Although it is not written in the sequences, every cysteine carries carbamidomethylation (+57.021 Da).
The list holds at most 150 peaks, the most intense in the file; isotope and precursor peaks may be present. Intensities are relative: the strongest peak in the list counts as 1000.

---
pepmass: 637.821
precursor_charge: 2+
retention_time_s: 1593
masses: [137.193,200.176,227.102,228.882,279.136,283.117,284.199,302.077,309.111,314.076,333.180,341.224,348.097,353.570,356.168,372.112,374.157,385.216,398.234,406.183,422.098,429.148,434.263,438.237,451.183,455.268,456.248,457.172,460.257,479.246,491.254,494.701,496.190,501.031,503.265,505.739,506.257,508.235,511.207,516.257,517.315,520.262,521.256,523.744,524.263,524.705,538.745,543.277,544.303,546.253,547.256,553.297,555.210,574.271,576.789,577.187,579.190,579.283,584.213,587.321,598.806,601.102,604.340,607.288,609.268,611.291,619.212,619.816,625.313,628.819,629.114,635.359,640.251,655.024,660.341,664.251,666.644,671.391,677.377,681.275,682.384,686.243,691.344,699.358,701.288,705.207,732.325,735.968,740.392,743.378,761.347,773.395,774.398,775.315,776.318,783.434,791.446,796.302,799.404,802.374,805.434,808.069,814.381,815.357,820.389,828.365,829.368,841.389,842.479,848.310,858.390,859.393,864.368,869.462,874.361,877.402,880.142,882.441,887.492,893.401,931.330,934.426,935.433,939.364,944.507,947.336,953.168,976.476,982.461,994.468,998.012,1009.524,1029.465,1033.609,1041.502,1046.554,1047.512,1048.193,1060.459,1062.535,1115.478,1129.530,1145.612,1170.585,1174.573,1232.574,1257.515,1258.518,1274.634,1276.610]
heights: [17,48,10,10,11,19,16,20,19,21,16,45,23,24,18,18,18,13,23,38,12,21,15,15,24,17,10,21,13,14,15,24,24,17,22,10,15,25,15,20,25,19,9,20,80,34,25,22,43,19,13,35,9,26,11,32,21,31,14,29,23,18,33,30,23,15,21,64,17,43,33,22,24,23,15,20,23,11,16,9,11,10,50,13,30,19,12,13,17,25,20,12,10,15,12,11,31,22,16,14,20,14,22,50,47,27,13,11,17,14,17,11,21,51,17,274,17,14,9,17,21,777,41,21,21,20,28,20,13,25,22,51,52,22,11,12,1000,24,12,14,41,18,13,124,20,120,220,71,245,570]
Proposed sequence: NIIGGEWVGDSK (confidence 0.95)
Formula: C56H87N15O19
Theoretical neutral mass: 1273.6303 Da
Bond coverage: 7 of 11
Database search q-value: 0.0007
Precursor neutral mass: 1273.627 Da
Fragment ions:
mz,ion
284.20,internal IIG
341.22,b3
398.23,b4
438.24,b5-NH3
455.27,b5
524.26,y10^2
628.82,precursor-H2O^2
691.34,y6
802.37,y7-H2O
820.39,y7
869.46,b8
877.40,y8
934.43,y9
935.43,y9 iso1
1041.50,b10
1047.51,y10

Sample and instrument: Sample source (organism): Phytophthora nicotianae. Sample details: material: zoospore cell body membrane fraction; time: zoospore stage; medium: V8 liquid medium, then 2% water agar for 7 days, zoospores released in water; extract: membrane-enriched (Mem-PER), SDS-PAGE gel band in-gel tryptic digest. Protein cleavage by trypsin. The mass spectrometer was timsTOF Pro.